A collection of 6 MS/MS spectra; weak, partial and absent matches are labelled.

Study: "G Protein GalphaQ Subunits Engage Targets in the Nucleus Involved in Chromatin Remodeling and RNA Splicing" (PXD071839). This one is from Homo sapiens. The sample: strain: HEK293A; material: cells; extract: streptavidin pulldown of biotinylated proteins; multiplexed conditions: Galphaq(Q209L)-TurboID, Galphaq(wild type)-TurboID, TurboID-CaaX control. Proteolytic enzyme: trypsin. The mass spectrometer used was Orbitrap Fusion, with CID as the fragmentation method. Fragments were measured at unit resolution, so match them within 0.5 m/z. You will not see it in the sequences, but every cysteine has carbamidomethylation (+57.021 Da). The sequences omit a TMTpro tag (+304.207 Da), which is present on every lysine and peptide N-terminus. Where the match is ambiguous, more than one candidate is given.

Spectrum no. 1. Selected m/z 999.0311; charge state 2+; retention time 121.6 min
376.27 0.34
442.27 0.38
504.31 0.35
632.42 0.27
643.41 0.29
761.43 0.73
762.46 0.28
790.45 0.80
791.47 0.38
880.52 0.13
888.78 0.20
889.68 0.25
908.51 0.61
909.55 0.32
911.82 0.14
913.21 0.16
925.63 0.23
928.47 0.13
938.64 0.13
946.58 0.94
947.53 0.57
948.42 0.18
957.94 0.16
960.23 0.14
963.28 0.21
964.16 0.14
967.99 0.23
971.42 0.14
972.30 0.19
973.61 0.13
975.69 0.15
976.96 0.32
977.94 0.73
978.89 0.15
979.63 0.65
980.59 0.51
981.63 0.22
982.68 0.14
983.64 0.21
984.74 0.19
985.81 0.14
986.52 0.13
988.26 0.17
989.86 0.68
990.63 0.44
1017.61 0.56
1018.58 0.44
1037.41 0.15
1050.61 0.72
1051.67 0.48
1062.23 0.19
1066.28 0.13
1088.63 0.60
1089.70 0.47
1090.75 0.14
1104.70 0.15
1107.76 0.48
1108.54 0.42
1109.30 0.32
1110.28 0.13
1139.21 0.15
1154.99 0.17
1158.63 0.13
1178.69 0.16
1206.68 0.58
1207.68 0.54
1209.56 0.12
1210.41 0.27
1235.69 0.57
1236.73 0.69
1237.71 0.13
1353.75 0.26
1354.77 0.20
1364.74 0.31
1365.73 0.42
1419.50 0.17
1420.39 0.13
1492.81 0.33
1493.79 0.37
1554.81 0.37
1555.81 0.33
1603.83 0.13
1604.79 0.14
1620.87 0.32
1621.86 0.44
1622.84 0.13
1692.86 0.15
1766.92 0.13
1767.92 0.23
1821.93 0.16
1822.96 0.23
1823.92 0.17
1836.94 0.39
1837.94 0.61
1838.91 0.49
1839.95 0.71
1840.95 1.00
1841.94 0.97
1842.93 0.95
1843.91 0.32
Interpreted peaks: 376.27 [b1] | 442.27 [y4] | 504.31 [b2] | 632.42 [b3] | 643.41 [y6] | 761.43 [b4] | 762.46 [b4 13C] | 790.45 [y7] | 791.47 [y7 13C] | 880.52 [a5] | 908.51 [b5] | 909.55 [b5 13C] | 946.58 [y9] | 947.53 [y9 13C] | 979.63 [b6] | 980.59 [b6 13C] | 989.86 [p-18^2] | 1017.61 [y10] | 1018.58 [y10 13C] | 1050.61 [b7] | 1051.67 [b7 13C] | 1088.63 [y11] | 1089.70 [y11 13C] | 1107.76 [b8] | 1178.69 [a9] | 1206.68 [b9] | 1207.68 [b9 13C] | 1235.69 [y12] | 1353.75 [b10] | 1354.77 [b10 13C] | 1364.74 [y13] | 1492.81 [y14] | 1493.79 [y14 13C] | 1554.81 [b12] | 1555.81 [b12 13C] | 1603.83 [y15-17] | 1604.79 [y15-17 13C] | 1620.87 [y15] | 1821.93 [b15]
What it could be:
1) AQQEFAAGVFSNPAVR picked at isotope +1 - good, 85%
PTMs: only the fixed ones | Chemical formula: C83[13C]7H139N23[15N]2O26 | Share of listed intensity explained: 50% | Precursor neutral mass: 1996.048 Da (M+1 peak)

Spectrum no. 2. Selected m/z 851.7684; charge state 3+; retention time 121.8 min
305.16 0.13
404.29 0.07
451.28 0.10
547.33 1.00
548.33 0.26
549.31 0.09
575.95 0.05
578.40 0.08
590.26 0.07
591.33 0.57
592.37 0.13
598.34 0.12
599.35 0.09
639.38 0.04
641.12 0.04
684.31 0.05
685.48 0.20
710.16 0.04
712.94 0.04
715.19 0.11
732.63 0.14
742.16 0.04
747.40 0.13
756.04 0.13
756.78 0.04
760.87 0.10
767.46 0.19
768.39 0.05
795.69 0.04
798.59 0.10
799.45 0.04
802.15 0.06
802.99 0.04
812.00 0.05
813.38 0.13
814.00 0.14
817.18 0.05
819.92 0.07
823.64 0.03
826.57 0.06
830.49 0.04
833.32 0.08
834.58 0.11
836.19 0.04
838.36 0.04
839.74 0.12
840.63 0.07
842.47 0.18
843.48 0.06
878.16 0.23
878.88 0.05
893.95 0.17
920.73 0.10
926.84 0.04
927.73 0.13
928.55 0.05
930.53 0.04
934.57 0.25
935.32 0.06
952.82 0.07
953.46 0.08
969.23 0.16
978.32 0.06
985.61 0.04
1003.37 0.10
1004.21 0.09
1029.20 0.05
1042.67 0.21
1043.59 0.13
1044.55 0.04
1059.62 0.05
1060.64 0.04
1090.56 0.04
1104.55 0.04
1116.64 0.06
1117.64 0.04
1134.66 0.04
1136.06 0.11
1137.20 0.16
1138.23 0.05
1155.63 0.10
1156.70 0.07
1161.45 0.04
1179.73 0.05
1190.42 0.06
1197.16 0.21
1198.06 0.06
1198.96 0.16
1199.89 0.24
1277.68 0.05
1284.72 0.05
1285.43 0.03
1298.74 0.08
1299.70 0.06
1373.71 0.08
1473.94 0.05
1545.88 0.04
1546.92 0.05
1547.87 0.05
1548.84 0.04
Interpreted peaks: 451.28 [y1] | 598.34 [y2] | 685.48 [y3] | 756.04 [b10^2] | 767.46 [b4] | 768.39 [b4 13C] | 798.59 [y4] | 799.45 [y4 13C] | 812.00 [y11^2] | 813.38 [b11^2] | 878.16 [b12^2] | 927.73 [y5] | 928.55 [y5 13C] | 930.53 [b5] | 934.57 [b13^2] | 969.23 [b14-18^2] | 1042.67 [y6] | 1043.59 [y6 13C] | 1059.62 [b6] | 1060.64 [b6 13C] | 1116.64 [b7] | 1117.64 [b7 13C] | 1179.73 [y7] | 1373.71 [b9]
What it could be:
1) ALYDYEGQEHDELSFK picked at isotope +1 - good, 90%
PTMs: only the fixed ones | Chemical formula: C103[13C]14H172N22[15N]4O37 | Share of listed intensity explained: 26% | Precursor neutral mass: 2552.283 Da (M+1 peak)

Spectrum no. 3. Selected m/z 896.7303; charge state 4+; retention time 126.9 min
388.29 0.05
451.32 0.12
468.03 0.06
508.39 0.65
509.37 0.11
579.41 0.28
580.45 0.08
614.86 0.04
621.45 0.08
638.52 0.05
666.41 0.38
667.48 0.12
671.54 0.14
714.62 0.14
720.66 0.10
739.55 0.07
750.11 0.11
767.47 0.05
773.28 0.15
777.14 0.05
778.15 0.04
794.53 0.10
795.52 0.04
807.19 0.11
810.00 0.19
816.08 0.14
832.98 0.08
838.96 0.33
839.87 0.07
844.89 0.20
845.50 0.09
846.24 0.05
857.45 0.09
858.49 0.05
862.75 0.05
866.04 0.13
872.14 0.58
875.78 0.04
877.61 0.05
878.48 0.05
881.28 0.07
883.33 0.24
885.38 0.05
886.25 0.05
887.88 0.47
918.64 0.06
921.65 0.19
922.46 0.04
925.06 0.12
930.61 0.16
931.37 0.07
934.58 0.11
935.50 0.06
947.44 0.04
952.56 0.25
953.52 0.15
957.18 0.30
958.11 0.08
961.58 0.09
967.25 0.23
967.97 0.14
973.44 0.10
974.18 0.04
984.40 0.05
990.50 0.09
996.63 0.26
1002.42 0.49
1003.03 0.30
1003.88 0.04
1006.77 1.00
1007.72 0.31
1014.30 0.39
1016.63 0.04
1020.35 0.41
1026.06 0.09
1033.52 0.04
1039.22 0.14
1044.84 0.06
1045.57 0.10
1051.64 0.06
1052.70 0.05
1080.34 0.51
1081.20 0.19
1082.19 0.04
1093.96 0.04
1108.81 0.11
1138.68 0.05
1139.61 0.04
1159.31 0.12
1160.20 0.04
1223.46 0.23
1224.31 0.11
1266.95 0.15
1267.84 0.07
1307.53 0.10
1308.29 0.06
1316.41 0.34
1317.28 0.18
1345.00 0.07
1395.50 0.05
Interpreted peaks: 451.32 [y1] | 508.39 [y2] | 509.37 [y2 13C] | 579.41 [y3] | 580.45 [y3 13C] | 621.45 [b5^2] | 666.41 [y4] | 667.48 [y4 13C] | 714.62 [b6^2] | 750.11 [b7^2] | 794.53 [y5] | 795.52 [y5 13C] | 807.19 [b8^2] | 857.45 [b9^2] | 921.65 [b11^2] | 934.58 [y7-18] | 952.56 [y7] | 953.52 [y7 13C] | 957.18 [b12^2] | 1006.77 [b13^2] | 1033.52 [y8-18] | 1051.64 [y8] | 1052.70 [y8 13C] | 1080.34 [b14^2] | 1108.81 [b15^2] | 1138.68 [y9] | 1139.61 [y9 13C] | 1159.31 [b16^2] | 1223.46 [b17^2] | 1266.95 [b18^2 or y10] | 1316.41 [b19^2] | 1345.00 [b20^2] | 1395.50 [b21^2]
What it could be:
1) DKNFQWANTGAAVFGTQSVGTQSAGK picked at isotope +1 - tentative, 50%
2) DKNFQWANTGAAVFGTQ(deam)SVGTQSAGK - speculative, 35%
Either deamidation, or the instrument picked a heavier isotope.
Precursor neutral mass: 3582.892 Da (M+1 peak)

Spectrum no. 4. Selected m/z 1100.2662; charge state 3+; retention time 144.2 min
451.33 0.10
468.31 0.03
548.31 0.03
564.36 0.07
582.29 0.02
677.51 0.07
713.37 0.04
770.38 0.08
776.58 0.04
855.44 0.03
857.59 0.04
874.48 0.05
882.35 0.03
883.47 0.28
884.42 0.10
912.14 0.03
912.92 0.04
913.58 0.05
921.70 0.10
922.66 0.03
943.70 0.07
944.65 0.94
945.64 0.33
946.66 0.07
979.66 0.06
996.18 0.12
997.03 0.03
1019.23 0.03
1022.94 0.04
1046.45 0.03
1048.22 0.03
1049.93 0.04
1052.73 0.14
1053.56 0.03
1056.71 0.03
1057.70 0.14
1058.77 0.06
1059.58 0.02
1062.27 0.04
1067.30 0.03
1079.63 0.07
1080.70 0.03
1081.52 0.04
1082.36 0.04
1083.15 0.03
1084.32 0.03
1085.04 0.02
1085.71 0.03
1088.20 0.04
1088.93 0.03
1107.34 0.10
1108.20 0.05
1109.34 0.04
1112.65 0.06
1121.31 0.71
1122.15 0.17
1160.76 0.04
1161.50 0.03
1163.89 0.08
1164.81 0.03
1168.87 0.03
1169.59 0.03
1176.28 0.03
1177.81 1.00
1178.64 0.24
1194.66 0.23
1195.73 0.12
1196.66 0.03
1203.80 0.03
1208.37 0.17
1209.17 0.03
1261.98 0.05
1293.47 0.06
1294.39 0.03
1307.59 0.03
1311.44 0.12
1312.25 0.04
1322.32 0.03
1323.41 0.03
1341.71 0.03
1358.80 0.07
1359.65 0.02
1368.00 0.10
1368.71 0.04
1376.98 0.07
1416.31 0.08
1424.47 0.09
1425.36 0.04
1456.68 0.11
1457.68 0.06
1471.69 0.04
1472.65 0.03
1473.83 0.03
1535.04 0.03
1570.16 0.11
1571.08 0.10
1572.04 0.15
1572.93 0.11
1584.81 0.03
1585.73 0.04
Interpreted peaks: 451.33 [y1] | 468.31 [b1] | 564.36 [y2] | 582.29 [b2] | 677.51 [y3] | 713.37 [b3] | 770.38 [b4] | 776.58 [y4] | 857.59 [y12^2] | 883.47 [b5] | 884.42 [b5 13C] | 921.70 [y13^2] | 944.65 [y6] | 945.64 [y6 13C] | 996.18 [b14^2] | 1052.73 [y15^2 or b15^2] | 1057.70 [y7] | 1058.77 [y7 13C] | 1079.63 [b7] | 1080.70 [b7 13C] | 1121.31 [b16^2] | 1177.81 [b17^2] | 1194.66 [b8] | 1195.73 [b8 13C] | 1208.37 [y18^2] | 1311.44 [b20^2] | 1341.71 [b9] | 1368.00 [b21^2] | 1424.47 [b22^2] | 1456.68 [b10] | 1457.68 [b10 13C] | 1584.81 [b11]
What it could be:
1) YNMGLPVDFDQYNELHLPAVILK picked at isotope +1 - speculative, 35%
2) YNMGLPVDFDQYN(deam)ELHLPAVILK - speculative, 15%
3) YNMGLPVDFDQ(deam)YNELHLPAVILK - speculative, 15%
Precursor neutral mass: 3297.777 Da (M+1 peak)

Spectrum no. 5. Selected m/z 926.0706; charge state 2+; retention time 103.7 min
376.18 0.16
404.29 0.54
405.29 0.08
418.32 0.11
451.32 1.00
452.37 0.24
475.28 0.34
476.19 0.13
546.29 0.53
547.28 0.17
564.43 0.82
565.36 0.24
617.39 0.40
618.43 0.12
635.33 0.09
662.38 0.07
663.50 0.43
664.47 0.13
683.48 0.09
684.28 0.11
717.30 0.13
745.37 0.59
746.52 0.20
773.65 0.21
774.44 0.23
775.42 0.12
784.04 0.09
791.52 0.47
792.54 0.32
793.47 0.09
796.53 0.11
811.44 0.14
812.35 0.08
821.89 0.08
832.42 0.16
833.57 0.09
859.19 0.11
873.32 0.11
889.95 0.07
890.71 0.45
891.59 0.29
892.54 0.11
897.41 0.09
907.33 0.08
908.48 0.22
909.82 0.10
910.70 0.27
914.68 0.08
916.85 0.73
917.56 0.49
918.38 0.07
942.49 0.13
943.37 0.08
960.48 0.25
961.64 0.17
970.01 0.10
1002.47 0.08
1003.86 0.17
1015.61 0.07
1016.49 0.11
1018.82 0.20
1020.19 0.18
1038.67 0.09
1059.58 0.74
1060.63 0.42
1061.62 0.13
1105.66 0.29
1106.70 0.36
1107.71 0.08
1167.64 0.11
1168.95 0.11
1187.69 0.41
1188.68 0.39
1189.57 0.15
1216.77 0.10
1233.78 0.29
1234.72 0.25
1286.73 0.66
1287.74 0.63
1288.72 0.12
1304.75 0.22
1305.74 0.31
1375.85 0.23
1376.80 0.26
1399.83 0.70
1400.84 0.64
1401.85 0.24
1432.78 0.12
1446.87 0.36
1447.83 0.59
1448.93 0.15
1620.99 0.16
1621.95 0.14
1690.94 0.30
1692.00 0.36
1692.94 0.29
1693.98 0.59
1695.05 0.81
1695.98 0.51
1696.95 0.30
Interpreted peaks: 404.29 [b1] | 405.29 [b1 13C] | 451.32 [y1] | 452.37 [y1 13C] | 475.28 [b2] | 476.19 [b2 13C] | 546.29 [b3] | 547.28 [b3 13C] | 564.43 [y2] | 565.36 [y2 13C] | 617.39 [b4] | 618.43 [b4 13C] | 663.50 [y3] | 664.47 [y3 13C] | 745.37 [b5] | 746.52 [b5 13C] | 791.52 [y4] | 832.42 [b6] | 833.57 [b6 13C] | 890.71 [y5] | 891.59 [y5 13C] | 916.85 [p-18^2] | 942.49 [b7-18] | 943.37 [b7-18 13C] | 960.48 [b7] | 961.64 [b7 13C] | 1059.58 [b8] | 1060.63 [b8 13C] | 1105.66 [y7] | 1187.69 [b9] | 1188.68 [b9 13C] | 1216.77 [y8-17] | 1233.78 [y8] | 1234.72 [y8 13C] | 1286.73 [b10] | 1287.74 [b10 13C] | 1304.75 [y9] | 1375.85 [y10] | 1399.83 [b11] | 1400.84 [b11 13C] | 1446.87 [y11]
What it could be:
1) VAAAQSQVQVLK picked at isotope +1 - good, 90%
2) VAAAQSQVQ(deam)VLK - speculative, 5%
Either deamidation, or the instrument picked a heavier isotope.
PTMs: only the fixed ones | Chemical formula: C70[13C]14H146N18[15N]4O23 | Share of listed intensity explained: 57% | Precursor neutral mass: 1850.127 Da (M+1 peak)

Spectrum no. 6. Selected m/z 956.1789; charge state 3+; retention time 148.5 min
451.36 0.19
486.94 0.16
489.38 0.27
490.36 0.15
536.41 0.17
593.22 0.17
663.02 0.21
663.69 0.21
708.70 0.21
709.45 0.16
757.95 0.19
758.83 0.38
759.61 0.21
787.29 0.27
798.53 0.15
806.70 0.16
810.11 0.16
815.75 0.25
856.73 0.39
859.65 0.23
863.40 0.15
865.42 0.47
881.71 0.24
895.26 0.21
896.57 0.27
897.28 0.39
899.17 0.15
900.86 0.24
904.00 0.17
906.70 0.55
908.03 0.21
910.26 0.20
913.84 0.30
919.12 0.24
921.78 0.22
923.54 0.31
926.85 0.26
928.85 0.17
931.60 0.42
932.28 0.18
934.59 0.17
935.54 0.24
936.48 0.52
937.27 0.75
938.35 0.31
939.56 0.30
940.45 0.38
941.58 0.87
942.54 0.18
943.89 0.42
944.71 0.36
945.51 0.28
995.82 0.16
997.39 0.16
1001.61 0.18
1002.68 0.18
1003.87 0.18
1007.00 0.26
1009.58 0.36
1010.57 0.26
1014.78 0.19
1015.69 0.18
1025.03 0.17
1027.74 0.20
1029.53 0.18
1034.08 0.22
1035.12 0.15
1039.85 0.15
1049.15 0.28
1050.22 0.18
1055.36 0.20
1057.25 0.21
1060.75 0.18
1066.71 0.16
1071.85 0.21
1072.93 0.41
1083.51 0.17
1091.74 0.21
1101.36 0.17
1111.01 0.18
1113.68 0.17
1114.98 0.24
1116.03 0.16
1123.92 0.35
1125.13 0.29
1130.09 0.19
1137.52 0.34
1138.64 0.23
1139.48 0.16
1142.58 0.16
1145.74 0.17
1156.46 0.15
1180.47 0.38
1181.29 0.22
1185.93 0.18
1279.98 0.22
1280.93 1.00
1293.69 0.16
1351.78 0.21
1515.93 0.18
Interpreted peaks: 489.38 [y4 or a2] | 757.95 [b12^2] | 859.65 [b6] | 897.28 [y16^2] | 928.85 [b16^2] | 1009.58 [y8] | 1010.57 [y8 13C] | 1072.93 [b18^2] | 1137.52 [y9] | 1138.64 [y9 13C] | 1293.69 [y11]
What it could be:
1) VLDGAVLVLCAVGGVQCQTMTVNR picked at isotope +2 - tentative, 55%
Precursor neutral mass: 2865.515 Da (M+2 peak)